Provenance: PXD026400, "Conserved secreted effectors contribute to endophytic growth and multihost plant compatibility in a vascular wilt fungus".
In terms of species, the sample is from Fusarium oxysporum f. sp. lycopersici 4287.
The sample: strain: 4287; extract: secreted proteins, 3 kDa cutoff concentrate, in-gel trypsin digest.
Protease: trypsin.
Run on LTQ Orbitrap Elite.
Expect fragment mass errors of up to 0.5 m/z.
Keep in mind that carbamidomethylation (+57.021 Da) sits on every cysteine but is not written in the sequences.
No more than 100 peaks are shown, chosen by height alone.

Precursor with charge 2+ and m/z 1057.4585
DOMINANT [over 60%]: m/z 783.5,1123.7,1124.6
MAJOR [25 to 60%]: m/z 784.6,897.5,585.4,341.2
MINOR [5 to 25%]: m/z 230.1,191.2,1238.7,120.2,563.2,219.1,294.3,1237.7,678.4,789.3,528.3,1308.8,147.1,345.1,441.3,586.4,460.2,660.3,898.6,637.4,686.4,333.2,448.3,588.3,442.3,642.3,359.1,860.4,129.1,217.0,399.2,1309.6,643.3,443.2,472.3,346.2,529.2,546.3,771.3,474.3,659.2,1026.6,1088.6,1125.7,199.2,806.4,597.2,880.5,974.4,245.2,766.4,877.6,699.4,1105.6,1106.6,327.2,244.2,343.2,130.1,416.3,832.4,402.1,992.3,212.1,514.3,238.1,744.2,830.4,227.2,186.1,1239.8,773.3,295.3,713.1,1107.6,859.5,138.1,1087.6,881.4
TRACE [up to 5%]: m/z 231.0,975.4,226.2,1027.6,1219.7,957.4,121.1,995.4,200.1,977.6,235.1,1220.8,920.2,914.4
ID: FANDDDQANPENPTGSFFK
Confidence: confident, 99%
Precursor mass error: -0.0 ppm
Intensity explained: 59%
Bonds covered: 17 of 18
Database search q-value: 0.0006
Source protein: Secreted protein (FOXG_12378, A0A0J9VPX1)
Protein positions: 183-201
Neutral mass: 2112.902 Da
Order not fixed by the main ion series: F1-A2
Annotation:
783.5 y_7
1123.7 y_10
1124.6 y_10 iso1
784.6 y_7 iso1
897.5 y_8
585.4 y_5
191.2 a_2
563.2 b_5
219.1 b_2
294.3 y_2
1237.7 y_11
678.4 b_6
789.3 b_7-NH3
528.3 y_4
1308.8 y_12
147.1 y_1
441.3 y_3
586.4 y_5 iso1
660.3 b_6-H2O
898.6 y_8 iso1
686.4 y_6
333.2 b_3
448.3 b_4
860.4 b_8-NH3
129.1 y_1-H2O
1309.6 y_12 iso1
546.3 b_5-NH3
1026.6 y_9
1088.6 b_10
806.4 b_7
880.5 y_8-NH3
974.4 b_9-NH3
1105.6 y_10-H2O
859.5 b_8-H2O
881.4 y_8-NH3 iso1
975.4 b_9-NH3 iso1
1027.6 y_9 iso1
1219.7 y_11-H2O
1220.8 y_11-H2O iso1